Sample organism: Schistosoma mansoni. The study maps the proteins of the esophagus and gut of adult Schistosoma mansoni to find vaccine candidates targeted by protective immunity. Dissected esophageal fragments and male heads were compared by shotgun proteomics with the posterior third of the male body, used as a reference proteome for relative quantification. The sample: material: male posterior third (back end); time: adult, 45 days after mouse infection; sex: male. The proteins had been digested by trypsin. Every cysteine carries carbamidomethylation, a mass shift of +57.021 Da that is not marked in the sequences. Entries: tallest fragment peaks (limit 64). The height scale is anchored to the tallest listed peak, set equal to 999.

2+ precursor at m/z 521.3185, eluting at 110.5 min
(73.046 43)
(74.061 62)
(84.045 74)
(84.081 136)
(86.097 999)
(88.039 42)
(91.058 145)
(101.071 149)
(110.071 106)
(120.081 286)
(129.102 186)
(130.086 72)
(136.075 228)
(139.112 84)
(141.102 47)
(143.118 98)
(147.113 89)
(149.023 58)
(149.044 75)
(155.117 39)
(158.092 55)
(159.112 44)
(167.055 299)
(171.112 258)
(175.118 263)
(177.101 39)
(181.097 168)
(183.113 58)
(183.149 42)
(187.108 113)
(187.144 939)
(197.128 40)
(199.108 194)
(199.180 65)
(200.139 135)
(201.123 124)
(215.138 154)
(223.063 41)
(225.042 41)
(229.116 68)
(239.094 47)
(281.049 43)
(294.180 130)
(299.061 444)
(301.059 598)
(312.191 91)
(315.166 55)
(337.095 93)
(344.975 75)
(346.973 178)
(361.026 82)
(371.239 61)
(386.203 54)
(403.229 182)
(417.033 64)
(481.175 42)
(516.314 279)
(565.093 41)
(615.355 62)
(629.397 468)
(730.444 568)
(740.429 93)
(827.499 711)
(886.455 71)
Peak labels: 74.061 a1, 86.097 imm L/I, 88.039 imm D, 158.092 y1-NH3, 175.118 y1, 187.144 a2, 197.128 b2-H2O, 215.138 b2, 294.180 b3-H2O, 312.191 b3, 386.203 y3-NH3, 403.229 y3, 730.444 y6, 827.499 y7
ID: TLPLITDLR [fairly confident]
Precursor error: -0.5 ppm | Matched intensity: 40% | Measured neutral mass: 1040.622 Da